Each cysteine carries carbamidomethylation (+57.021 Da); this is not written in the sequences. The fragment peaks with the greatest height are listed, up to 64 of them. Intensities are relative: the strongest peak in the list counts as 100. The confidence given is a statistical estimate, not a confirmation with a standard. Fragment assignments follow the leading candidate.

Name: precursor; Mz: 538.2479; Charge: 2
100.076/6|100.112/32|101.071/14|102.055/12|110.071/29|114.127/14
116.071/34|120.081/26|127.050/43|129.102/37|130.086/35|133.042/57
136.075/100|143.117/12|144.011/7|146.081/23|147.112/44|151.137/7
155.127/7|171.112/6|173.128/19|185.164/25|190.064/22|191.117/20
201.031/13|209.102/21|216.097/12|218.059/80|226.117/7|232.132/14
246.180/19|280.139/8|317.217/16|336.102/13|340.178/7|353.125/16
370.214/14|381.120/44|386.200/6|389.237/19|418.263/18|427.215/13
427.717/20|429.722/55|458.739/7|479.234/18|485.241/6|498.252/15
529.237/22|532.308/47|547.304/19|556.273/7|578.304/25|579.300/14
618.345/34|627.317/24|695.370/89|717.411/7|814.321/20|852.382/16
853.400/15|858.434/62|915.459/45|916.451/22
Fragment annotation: 147.112 y1 +K | 246.180 y2 +V | 317.217 y3 +A | 418.263 y4 +T | 532.308 y5 +N | 695.370 y6 +Y | 858.434 y7 +Y | 429.722 y7^2 | 915.459 y8 +G | 218.059 b2 +CG | 381.120 b3 +Y | 129.102 y1-H2O | 130.086 y1-NH3 | 133.042 a1 | 190.064 a2 | 353.125 a3 | 529.237 p-H2O^2 | 143.117 AV-CO internal | 171.112 AV internal | 216.097 NT internal | 386.200 NTAV internal | 136.075 Imm-Y
Shortlist:
* CGYYNTAVK [99%]
PTMs: only the fixed ones
Formula: C47H70N12O15S
Explained intensity: 54%
Bonds covered: 8 of 8
From protein: E3 ubiquitin-protein transferase MAEA (MAEA, Q7L5Y9)
Position in protein: 136-144
Taxon: Homo sapiens

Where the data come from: Sample species: Homo sapiens. Recorded for this sample: material: cultured cells; method: SILAC triplex (light, medium, heavy), Q Exactive HCD DDA; mixed cell types: embryonic stem cells, embryonic stem cell-derived MSC, bone marrow-derived MSC; extract: cytosolic protein fraction; fraction: 10. Cleaved with trypsin. Fragmentation type: HCD.